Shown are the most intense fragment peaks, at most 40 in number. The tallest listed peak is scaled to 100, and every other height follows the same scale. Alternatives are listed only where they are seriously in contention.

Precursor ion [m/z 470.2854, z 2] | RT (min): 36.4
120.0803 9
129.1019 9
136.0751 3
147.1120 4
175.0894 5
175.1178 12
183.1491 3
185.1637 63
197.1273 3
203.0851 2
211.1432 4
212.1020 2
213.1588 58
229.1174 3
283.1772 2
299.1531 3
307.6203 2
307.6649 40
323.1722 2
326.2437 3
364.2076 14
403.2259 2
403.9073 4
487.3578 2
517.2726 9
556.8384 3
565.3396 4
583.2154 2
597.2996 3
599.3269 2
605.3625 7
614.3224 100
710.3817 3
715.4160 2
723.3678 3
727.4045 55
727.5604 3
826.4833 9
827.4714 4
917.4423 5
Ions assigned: 175.1178 (y1); 403.2259 (y3); 517.2726 (y4); 614.3224 (y5); 307.6649 (y5++); 727.4045 (y6); 364.2076 (y6++); 826.4833 (y7); 213.1588 (b2); 326.2437 (b3); 597.2996 (y5-NH3); 299.1531 (y5-NH3++); 710.3817 (y6-NH3); 185.1637 (a2); 183.1491 (int(LP-CO)); 211.1432 (int(LP)); 212.1020 (int(PN)); 229.1174 (int(VE))
Candidate sequences:
1. LVLPNVER | 99%
Molecular formula: C42H74N12O12; Precursor mass error: +1.4 ppm; Matched intensity: 82%; Bond coverage: 6 of 7; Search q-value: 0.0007; Measured neutral mass: 938.556 Da

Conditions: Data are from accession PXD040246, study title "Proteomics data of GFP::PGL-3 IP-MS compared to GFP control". Taxon: Caenorhabditis elegans. Recorded for this sample: material: embryos; treatment: heat stress (26 °C); extract: GFP-Trap immunoprecipitation. Cleavage enzyme: trypsin. Instrument: Orbitrap Exploris 480, HCD.